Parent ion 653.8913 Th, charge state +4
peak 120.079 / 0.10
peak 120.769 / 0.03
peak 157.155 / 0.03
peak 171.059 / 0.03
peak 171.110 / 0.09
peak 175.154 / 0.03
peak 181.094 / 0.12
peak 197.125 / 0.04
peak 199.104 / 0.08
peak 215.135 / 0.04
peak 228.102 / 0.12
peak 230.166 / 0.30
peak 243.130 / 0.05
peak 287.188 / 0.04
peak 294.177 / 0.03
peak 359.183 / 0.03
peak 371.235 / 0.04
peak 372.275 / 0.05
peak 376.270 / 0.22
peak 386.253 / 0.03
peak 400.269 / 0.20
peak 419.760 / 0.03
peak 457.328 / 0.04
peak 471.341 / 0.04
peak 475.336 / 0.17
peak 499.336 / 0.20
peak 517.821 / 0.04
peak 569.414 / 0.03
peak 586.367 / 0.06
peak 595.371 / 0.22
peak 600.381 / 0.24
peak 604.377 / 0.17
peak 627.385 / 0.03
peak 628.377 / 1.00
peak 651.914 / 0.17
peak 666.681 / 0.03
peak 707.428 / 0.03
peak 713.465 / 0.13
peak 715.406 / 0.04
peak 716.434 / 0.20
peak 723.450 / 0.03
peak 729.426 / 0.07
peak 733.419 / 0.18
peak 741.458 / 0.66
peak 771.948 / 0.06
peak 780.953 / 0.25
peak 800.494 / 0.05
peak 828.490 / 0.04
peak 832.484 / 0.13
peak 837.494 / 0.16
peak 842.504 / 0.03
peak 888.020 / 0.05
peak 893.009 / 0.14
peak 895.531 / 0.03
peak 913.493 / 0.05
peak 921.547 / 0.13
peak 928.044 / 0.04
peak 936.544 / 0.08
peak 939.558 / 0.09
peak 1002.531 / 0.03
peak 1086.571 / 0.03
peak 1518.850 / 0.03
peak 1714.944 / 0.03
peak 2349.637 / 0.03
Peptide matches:
#1 [TMT6plex]-GIVELPTLEELK[TMT6plex]VEEVK[TMT6plex] [high, 99%]
PTMs: a TMT 6/10/11-plex tag on the N-terminus, a TMT 6/10/11-plex tag on K12 and a TMT 6/10/11-plex tag on K17 | Molecular formula: C111[13C]12H209N22[15N]3O35 | Calculated monoisotopic mass: 2611.5657 Da | Share of listed intensity explained: 84% | Backbone bonds with an ion: 16 of 16 | From protein: NADH dehydrogenase [ubiquinone] 1 alpha subcomplex subunit 8 (Ndufa8, Q9DCJ5) | Protein positions: 3-19 | Organism: Mus musculus | Measured neutral mass: 2611.536 Da | Specificity: one end was not made by the enzyme | Residues the ladder does not order: none
Explained peaks:
m/z 376.270: y1
m/z 475.336: y2
m/z 604.377: y3
m/z 733.419: y4
m/z 832.484: y5
m/z 595.371: y6 2+
m/z 651.914: y7 2+
m/z 716.434: y8 2+
m/z 780.953: y9 2+
m/z 837.494: y10 2+
m/z 888.020: y11 2+
m/z 936.544: y12 2+
m/z 287.188: b1
m/z 400.269: b2
m/z 499.336: b3
m/z 628.377: b4
m/z 741.458: b5
m/z 939.558: b7
m/z 457.328: y2-H2O
m/z 586.367: y3-H2O
m/z 294.177: y3-NH3 2+
m/z 715.406: y4-H2O
m/z 707.428: y8-H2O 2+
m/z 771.948: y9-H2O 2+
m/z 828.490: y10-H2O 2+
m/z 723.450: b5-H2O
m/z 921.547: b7-H2O
m/z 372.275: a2
m/z 471.341: a3
m/z 600.381: a4
m/z 713.465: a5
m/z 171.110: internal PT-CO
m/z 181.094: internal PT-H2O
m/z 197.125: internal TL-H2O
m/z 199.104: internal PT
m/z 215.135: internal TL
m/z 243.130: internal EL
m/z 729.426: internal EELK[TMT6plex]
m/z 230.166: intact tag

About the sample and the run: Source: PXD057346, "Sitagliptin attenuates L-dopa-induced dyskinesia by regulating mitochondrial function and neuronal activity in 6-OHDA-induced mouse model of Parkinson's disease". Species: Mus musculus. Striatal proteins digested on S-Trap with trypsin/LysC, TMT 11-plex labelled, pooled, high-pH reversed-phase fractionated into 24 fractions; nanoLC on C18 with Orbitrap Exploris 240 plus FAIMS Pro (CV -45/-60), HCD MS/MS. Experimental condition: run type: fraction series; material: striatum; mixed conditions: vehicle + L-dopa and sitagliptin + L-dopa; fraction: fraction 05. The digesting enzyme was trypsin. Fragment spectra were generated by HCD and measured on Orbitrap Exploris 240.